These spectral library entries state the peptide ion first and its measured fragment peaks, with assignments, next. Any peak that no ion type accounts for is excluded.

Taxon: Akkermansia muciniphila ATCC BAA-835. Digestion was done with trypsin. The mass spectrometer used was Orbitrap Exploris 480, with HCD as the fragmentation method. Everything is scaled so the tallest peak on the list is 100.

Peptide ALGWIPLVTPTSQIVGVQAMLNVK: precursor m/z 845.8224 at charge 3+
129.102 23 y1-H2O
147.113 13 y1
157.133 11 a2
159.092 25 imm W
183.149 11 IP-CO internal
211.144 21 IP internal
242.150 12 b3
244.108 21 GW internal
310.212 17 PLV internal
357.192 19 LGW internal
360.225 24 y3
400.234 48 a4
411.261 23 PLVT internal
414.197 14 PTSQ internal
428.229 86 b4
473.308 22 y4
513.319 36 a5
527.283 12 PTSQI internal
541.314 61 b5
604.349 21 y5
675.385 34 y6
786.420 15 y7-NH3
792.943 12 y15++
803.445 41 y7
843.470 11 y16++
850.520 23 b8
902.513 20 y8
951.571 15 b9
959.534 100 y9
998.067 18 y19++
1058.603 74 y10
1171.683 16 y11
1364.757 10 b13
1584.878 19 y15
Assignment confidence: very high, 99%

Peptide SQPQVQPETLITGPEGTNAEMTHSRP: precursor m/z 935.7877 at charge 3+
198.124 11 QP-CO internal
216.098 45 b2
226.118 75 QP internal
325.187 47 PQV internal
359.204 15 y3
441.233 18 PETL internal
453.245 73 QPQV internal
496.263 13 y4
540.277 14 b5
554.316 15 PETLI internal
597.310 16 y5
668.339 11 b6
713.823 27 y13++
728.351 15 y6
742.331 24 y14++
792.856 27 y15++
849.402 12 y16++
857.391 16 y7
864.096 39 y24+++
928.433 12 y8
1042.477 15 y9
1061.005 14 y20-NH3++
1069.519 100 y20++
1124.544 21 y21-H2O++
1125.036 37 y21-NH3++
1133.550 15 y21++
1183.075 22 y22++
1200.544 18 y11
1295.633 41 y24++
1426.644 25 y13
1483.661 31 y14
1584.707 35 y15
Assignment confidence: very high, 99%